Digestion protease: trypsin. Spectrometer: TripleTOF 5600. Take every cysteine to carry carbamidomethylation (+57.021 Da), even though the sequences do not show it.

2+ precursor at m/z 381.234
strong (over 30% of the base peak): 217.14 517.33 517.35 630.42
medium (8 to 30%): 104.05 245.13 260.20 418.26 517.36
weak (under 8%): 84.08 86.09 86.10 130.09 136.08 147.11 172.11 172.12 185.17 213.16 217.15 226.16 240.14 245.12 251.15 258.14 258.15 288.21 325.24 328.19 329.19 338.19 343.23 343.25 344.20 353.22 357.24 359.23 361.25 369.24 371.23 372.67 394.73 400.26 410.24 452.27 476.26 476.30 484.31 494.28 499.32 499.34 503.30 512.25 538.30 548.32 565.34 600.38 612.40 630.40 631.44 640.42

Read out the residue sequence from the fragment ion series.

Since the precursor at m/z 381.234 has charge 2+, its neutral mass is 760.453 Da.

With water plus a proton (19.018) as the starting point, the y ladder from the C-terminus reads:
y1 147.11: +128.09 = K
y2 260.20: +113.09 = L/I
y3 361.25: +101.05 = T
y4 418.26: +57.01 = G
y5 517.33: +99.07 = V
y6 630.42: +113.09 = L/I
Taking the last y ion from MH+ leaves 131.04 = M

b ions, from the N-terminus, starting at a proton (1.007):
b2 245.13: +244.12 = a gap that could be F + P, or L/I + M
b3 344.20: +99.07 = V

The sequence assigned to this spectrum is MIVGTLK, and its computed mass is 760.452 Da. The mass differences alone cannot distinguish L from I.

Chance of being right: 99%
Interpreted peaks:
y5 517.33
a2 217.14
y6 630.42
b2 245.13
y4 418.26
imm. M 104.05
y2 260.20
y4-H2O 400.26
y5-H2O 499.32
y1 147.11
y3 361.25
y1-NH3 130.09
imm. K-NH3 84.08
y3-H2O 343.23
b3 344.20
y6-H2O 612.40